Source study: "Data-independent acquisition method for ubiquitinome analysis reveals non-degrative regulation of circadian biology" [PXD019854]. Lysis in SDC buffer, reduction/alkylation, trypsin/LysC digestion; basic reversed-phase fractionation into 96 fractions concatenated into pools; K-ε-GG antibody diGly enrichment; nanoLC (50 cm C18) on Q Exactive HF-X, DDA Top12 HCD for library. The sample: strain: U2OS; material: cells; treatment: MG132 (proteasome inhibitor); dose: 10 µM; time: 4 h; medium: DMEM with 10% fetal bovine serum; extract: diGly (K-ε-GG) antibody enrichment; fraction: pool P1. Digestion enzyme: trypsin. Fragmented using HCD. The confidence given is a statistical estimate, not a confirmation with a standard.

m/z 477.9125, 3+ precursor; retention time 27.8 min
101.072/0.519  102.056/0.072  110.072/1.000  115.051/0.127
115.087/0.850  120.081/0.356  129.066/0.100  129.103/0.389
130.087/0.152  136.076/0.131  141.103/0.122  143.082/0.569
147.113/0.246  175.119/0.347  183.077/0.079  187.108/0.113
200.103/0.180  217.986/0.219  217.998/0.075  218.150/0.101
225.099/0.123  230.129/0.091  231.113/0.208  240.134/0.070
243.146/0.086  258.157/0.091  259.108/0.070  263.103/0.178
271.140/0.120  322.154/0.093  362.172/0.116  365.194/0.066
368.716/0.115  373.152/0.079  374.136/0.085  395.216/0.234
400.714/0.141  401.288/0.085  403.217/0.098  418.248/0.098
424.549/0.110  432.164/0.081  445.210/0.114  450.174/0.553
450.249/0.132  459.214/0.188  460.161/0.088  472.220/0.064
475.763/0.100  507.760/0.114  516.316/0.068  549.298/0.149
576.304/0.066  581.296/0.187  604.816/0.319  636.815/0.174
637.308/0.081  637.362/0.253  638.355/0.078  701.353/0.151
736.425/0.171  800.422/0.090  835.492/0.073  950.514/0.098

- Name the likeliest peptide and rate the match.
  AAQFDVVK(gg)HM(ox)R
Assignment confidence: secure

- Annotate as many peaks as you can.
  101.072 -> immonium Q, 110.072 -> immonium H, 115.087 -> a2+, 120.081 -> immonium F, 143.082 -> b2+, 175.119 -> y1+, 243.146 -> a3+, 258.157 -> y2-CH4SO+, 271.140 -> b3+, 322.154 -> y2+, 362.172 -> int FDV, 368.716 -> y5-CH4SO++, 395.216 -> y3-CH4SO+, 400.714 -> y5++, 418.248 -> y6-CH4SO++, 450.249 -> y6++, 459.214 -> y3+, 475.763 -> y7-CH4SO++, 507.760 -> y7++, 549.298 -> y8-CH4SO++, 581.296 -> y8++, 636.815 -> y9-NH3++, 701.353 -> y4+, 736.425 -> y5-CH4SO+, 800.422 -> y5+, 835.492 -> y6-CH4SO+, 950.514 -> y7-CH4SO+

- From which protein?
  DNA-directed RNA polymerase III subunit RPC2 (POLR3B, Q9NW08), residues 397 to 407.

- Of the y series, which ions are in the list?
  y1, y2, y3, y4, y5, y6, y7 and y8.

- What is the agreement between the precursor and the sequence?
  That is an error of +4.7 ppm, since the calculated m/z is 477.9102.

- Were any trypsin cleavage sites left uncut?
  Count: 0.